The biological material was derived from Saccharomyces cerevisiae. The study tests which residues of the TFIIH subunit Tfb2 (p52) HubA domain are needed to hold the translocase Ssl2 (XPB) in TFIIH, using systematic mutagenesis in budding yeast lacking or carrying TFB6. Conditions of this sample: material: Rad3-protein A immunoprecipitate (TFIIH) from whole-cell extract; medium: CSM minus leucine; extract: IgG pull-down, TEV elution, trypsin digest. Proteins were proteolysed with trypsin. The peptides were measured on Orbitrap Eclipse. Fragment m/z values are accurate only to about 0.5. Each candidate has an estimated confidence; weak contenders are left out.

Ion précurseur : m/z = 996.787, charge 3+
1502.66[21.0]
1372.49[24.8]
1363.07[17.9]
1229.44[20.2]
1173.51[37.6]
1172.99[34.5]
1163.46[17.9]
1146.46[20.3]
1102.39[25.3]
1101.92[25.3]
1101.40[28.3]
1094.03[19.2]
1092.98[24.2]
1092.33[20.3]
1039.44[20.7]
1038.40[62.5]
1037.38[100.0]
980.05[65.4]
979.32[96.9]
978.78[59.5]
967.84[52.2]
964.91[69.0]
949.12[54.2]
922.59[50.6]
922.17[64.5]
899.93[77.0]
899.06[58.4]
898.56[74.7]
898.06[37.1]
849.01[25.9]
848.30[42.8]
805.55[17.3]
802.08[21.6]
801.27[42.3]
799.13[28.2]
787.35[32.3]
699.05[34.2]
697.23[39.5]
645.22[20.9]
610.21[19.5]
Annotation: y6 610.21, y7 697.23, y10 1037.38, y24²⁺ 1101.40, y26²⁺ 1172.99, y27²⁺ 1229.44, b7 645.22, b9 787.35, b18 1502.66, b26²⁺ 1146.46, y24-H2O²⁺ 1092.33, y26-H2O²⁺ 1163.46, y31-H2O²⁺ 1363.07, y31²⁺ or b17-NH3 1372.49, y10 M+1 1038.40
Call: NMATGGIAAGAAATSSGLSGGM[Oxidation]TPGWSSFDGGK, 0.80; else NMATGGIAAGAAATSSGLSGGMTP[Oxidation]GWSSFDGGK, 0.05
The doubt is over which residue is modified.
Source protein: Transcription elongation factor SPT5 (SPT5, P27692)
Protein positions: 883-915
Species: Saccharomyces cerevisiae
Precursor neutral mass: 2987.339 Da